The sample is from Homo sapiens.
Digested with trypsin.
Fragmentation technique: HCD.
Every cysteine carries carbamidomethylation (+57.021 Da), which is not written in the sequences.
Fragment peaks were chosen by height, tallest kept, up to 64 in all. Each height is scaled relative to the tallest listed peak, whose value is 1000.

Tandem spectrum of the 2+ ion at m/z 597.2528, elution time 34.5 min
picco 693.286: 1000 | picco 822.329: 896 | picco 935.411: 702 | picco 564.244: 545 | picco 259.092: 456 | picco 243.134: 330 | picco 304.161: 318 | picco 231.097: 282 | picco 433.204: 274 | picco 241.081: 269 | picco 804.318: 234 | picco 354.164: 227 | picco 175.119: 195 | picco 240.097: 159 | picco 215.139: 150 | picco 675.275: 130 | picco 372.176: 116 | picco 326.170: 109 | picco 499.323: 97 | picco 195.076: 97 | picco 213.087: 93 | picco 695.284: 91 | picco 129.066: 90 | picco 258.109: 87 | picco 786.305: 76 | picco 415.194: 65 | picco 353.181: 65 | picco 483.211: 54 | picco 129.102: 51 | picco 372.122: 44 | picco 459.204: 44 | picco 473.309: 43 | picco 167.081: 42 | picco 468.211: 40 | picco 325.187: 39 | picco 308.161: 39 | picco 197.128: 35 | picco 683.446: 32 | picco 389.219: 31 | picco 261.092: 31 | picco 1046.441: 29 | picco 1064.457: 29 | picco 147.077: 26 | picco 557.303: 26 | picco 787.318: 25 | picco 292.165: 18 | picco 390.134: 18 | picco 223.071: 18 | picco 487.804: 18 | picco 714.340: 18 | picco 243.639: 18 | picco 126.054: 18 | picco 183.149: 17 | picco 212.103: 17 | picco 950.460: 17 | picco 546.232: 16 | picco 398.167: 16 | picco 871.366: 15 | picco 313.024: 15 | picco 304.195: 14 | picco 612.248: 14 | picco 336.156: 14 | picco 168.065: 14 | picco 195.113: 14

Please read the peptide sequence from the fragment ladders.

The precursor ion (m/z 597.2528, charge 2+) has a neutral mass of 1192.491 Da.

y ladder, starting at 19.018 for water plus a proton, read from the C-terminus:
y1 175.119: +156.101 = R
y2 304.161: +129.042 = E
y3 433.204: +129.043 = E
y4 564.244: +131.040 = M
y5 693.286: +129.042 = E
y6 822.329: +129.043 = E
y7 935.411: +113.082 = L/I
y8 1064.457: +129.046 = possibly E
Last y ion to whole peptide (MH+): 129.04 = E

b ladder, read from the N-terminal end, beginning with a proton (1.007):
b2 259.092: +258.085 = possibly E + E
b3 372.176: +113.084 = L/I

Reading, N- to C-terminus: E<gap 129.046>LEEMEER (unresolved stretches are given as masses). Mass does not tell L from I, so L stands for either.

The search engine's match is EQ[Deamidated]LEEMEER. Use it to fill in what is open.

Gap 129.046 -> Q[Deamidated] (129.043)
The whole peptide comes to 1192.492 Da, against 1192.491 measured.

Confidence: 99%
Peak annotations: 175.119 y1, 215.139 internal Q[Deamidated]L-CO, 231.097 a2, 241.081 b2-H2O, 243.134 internal Q[Deamidated]L, 259.092 b2, 261.092 internal EM, 304.161 y2, 354.164 b3-H2O, 372.122 internal EEM-H2O, 372.176 b3, 390.134 internal EEM, 415.194 y3-H2O, 433.204 y3, 459.204 y7-H2O(2+), 468.211 y7(2+), 483.211 b4-H2O, 546.232 y4-H2O, 564.244 y4, 612.248 b5-H2O, 675.275 y5-H2O, 693.286 y5, 804.318 y6-H2O, 822.329 y6, 935.411 y7, 1046.441 y8-H2O, 1064.457 y8